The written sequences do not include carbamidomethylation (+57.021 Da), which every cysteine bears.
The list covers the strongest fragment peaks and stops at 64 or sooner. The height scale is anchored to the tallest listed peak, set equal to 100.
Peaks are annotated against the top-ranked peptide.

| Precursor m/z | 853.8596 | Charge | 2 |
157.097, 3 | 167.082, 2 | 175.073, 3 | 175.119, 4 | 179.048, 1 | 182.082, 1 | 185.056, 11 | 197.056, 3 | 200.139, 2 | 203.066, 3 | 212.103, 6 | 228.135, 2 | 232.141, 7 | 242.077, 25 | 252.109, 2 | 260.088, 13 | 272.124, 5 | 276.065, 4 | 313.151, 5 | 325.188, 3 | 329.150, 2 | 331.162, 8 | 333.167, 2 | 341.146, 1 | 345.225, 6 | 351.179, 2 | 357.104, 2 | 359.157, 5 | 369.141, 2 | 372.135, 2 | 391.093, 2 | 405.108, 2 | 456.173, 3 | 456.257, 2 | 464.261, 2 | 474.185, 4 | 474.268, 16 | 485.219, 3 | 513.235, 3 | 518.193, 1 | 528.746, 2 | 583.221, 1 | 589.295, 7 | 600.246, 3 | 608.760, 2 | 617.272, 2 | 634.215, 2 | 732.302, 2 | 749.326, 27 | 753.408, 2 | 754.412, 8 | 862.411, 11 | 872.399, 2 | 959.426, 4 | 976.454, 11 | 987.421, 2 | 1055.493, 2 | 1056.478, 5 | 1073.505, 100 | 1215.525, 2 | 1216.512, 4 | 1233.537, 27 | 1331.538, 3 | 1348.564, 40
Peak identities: {"1073.505": "y9", "1348.564": "y11", "1233.537": "y10", "749.326": "y6", "242.077": "b3-H2O", "474.268": "y4", "260.088": "b3", "185.056": "b2-H2O", "976.454": "y8", "862.411": "y7", "331.162": "a4", "232.141": "y2", "589.295": "y5", "212.103": "int. PN", "345.225": "y3", "359.157": "b4", "272.124": "int. GVD", "1056.478": "y9-NH3", "175.119": "y1", "276.065": "int. DC", "959.426": "y8-NH3", "474.185": "b5", "1216.512": "y10-NH3", "175.073": "a2", "600.246": "int. PNICD", "1331.538": "y11-NH3", "157.097": "int. GV", "203.066": "b2", "325.188": "int. PNI", "485.219": "int. CPNI", "456.173": "b5-H2O", "405.108": "int. CDE", "372.135": "int. CPN", "732.302": "y6-NH3", "200.139": "int. NI-CO", "608.760": "y10-NH3^2+", "228.135": "int. NI", "617.272": "y10^2+", "456.257": "y4-H2O", "1055.493": "y9-H2O", "634.215": "b6", "1215.525": "y10-H2O", "528.746": "y9-NH3^2+", "341.146": "b4-H2O", "518.193": "int. ICDE"}
Putative peptide: DSGVDCPNICDELGR
Probability correct: 99%
Alternatives: none
Molecular formula: C66H107N21O28S2
Calculated mass: 1705.7036 Da
Precursor mass error: +0.6 ppm
Share of listed intensity explained: 90%
Backbone bonds with an ion: 13 of 14
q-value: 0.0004
Source protein: Glucosidase 2 subunit beta (CELE_ZK1307.8, G5EC87)
Taxon: Caenorhabditis elegans

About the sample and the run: Sample source (organism): Caenorhabditis elegans. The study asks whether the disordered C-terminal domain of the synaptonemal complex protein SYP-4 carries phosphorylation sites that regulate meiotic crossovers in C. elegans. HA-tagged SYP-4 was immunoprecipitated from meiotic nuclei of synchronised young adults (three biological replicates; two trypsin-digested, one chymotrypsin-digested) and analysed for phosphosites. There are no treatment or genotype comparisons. The sample: strain: syp-4::ha(ie29); gfp::cosa-1(meIs8); genotype: HA-tagged SYP-4, GFP-tagged COSA-1; material: meiotic nuclei from germline; time: young adult (48 hours after L1); medium: peptone-enriched nematode growth medium with E. coli OP50; treatment: bait: anti-HA antibody (SYP-4::HA); extract: anti-HA immunoprecipitation, in-gel digestion. Proteolysis: chymotrypsin.